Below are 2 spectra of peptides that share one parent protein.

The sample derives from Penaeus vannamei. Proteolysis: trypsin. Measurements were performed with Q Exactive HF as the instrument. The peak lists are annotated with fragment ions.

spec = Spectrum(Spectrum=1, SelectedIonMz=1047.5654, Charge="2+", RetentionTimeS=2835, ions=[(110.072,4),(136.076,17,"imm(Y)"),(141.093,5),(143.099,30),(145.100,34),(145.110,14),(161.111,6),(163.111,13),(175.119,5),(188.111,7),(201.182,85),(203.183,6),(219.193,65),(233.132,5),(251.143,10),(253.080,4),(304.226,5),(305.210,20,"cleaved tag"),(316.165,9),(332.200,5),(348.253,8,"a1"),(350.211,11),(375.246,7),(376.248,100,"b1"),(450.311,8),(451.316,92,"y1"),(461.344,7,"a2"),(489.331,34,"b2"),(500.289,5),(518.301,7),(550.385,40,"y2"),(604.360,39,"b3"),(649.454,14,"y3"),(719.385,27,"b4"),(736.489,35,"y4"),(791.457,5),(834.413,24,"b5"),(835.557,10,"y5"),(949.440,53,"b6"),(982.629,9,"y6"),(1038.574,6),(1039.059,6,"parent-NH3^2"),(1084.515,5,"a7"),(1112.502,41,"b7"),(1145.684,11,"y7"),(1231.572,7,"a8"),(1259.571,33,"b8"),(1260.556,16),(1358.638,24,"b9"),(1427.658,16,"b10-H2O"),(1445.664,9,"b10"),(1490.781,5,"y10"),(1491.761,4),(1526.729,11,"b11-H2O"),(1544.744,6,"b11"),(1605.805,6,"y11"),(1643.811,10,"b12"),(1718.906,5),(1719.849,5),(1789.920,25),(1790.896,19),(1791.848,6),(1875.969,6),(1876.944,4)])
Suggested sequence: (+304.21)-AIDDDDYFVSVVK(+304.21) (confidence 0.99)

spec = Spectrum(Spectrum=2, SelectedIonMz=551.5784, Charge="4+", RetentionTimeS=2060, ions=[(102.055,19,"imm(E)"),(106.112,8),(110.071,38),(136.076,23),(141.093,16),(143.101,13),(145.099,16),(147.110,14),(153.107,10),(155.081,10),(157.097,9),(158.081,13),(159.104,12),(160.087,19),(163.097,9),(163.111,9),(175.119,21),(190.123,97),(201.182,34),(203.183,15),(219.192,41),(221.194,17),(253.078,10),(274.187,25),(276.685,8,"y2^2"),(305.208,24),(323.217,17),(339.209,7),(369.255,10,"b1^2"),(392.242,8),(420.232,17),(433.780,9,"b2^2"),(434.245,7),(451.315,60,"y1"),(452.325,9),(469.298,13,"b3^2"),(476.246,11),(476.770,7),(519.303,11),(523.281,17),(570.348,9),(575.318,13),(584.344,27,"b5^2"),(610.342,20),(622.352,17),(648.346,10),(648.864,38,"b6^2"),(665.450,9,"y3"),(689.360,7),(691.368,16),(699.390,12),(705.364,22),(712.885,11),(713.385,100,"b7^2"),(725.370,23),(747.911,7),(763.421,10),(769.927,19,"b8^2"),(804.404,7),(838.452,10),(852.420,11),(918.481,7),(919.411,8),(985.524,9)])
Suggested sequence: (+304.21)-K(+304.21)EATEEELLTK(+304.21) (confidence 0.99)

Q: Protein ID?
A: Crustacean calcium-binding protein 23 (C7M84_003730, A0A3R7QTG8).

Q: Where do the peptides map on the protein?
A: KEATEEELLTK (359-369), AIDDDDYFVSVVK (399-411).

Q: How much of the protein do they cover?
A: 24 out of 416 residues (6%).